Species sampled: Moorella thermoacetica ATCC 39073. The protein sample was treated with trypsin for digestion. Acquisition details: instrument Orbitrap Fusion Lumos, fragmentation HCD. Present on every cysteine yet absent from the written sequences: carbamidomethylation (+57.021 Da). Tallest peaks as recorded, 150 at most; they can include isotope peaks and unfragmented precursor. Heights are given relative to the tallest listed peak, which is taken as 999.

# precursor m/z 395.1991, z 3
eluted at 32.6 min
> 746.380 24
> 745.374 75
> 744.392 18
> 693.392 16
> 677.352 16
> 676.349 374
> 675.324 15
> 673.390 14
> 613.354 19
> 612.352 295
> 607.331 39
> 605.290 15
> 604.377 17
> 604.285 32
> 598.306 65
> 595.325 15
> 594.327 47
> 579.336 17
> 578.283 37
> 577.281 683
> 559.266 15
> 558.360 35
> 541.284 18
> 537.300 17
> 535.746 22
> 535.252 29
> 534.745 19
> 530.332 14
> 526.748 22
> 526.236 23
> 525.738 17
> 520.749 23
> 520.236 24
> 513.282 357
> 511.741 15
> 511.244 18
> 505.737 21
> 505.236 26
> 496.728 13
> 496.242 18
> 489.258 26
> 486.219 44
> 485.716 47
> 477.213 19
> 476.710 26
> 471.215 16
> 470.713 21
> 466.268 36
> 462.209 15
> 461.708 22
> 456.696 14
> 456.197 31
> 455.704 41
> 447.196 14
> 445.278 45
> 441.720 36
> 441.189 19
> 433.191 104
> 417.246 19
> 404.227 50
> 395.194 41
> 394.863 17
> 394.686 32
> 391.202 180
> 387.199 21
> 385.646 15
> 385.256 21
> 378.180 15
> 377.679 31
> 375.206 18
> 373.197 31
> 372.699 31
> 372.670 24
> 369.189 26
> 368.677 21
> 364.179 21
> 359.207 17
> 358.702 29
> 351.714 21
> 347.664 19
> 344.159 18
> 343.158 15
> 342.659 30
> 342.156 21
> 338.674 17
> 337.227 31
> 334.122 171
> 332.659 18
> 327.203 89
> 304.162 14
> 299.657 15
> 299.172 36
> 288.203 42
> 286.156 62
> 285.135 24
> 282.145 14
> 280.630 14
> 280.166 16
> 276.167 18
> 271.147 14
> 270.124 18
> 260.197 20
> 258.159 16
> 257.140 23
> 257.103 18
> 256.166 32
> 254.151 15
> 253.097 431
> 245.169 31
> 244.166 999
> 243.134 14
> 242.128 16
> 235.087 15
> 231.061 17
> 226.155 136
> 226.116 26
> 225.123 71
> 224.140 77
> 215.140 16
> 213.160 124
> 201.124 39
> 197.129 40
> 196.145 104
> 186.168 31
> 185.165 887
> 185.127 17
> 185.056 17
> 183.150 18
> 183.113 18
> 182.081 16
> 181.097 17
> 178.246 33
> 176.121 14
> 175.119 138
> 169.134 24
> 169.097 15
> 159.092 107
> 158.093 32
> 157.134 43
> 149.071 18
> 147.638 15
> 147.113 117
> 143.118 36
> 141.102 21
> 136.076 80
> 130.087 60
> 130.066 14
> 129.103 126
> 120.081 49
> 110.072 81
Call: no reliable match
Neutral mass: 1182.575 Da